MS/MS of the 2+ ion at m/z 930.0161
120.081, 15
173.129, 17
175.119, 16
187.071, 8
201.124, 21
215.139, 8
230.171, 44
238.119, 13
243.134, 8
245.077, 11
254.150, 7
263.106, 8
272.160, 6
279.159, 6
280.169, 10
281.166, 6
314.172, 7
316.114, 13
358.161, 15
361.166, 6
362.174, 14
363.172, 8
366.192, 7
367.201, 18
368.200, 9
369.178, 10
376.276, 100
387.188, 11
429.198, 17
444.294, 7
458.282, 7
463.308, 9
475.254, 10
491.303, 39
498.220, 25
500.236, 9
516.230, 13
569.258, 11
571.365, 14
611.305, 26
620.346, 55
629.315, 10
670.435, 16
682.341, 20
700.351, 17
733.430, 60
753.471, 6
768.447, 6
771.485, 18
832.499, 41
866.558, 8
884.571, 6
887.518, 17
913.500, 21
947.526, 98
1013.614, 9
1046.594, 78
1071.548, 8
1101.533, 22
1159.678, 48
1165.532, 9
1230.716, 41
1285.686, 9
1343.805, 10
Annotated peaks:
  376.276 y1
  491.303 y2
  620.346 y3
  733.430 y4
  832.499 y5
  947.526 y6
  1046.594 y7
  1159.678 y8
  1230.716 y9
  1343.805 y10
  201.124 b2
  272.160 b3
  387.188 b4
  516.230 b5
  629.315 b6
  700.351 b7
  254.150 b3-H2O
  369.178 b4-H2O
  498.220 b5-H2O
  611.305 b6-H2O
  682.341 b7-H2O
  173.129 a2
  187.071 internal-AD
  215.139 internal-EL-CO
  243.134 internal-EL
  245.077 internal-DE
  314.172 internal-ELA
  316.114 internal-ADE
  358.161 internal-DEL
  429.198 internal-LADE
  230.171 tag ion
Candidate: SLADELALVDVLEDK(tmt) (prob. 99%)
Mods: a TMT 6/10/11-plex tag on K15; Formula: C79[13C]4H140N17[15N]O29; Mass error: +2.1 ppm; Share of listed intensity explained: 71%; Bond coverage: 13 of 14; Species: Mus musculus; Measured neutral mass: 1858.018 Da; Residues whose order the peaks leave open: S1-L2

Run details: Sample organism: Mus musculus. Sample conditions: strain: NOD; fraction: HiRIEF fraction 02. Digest: trypsin. Data were collected with HCD fragmentation on Q Exactive HF.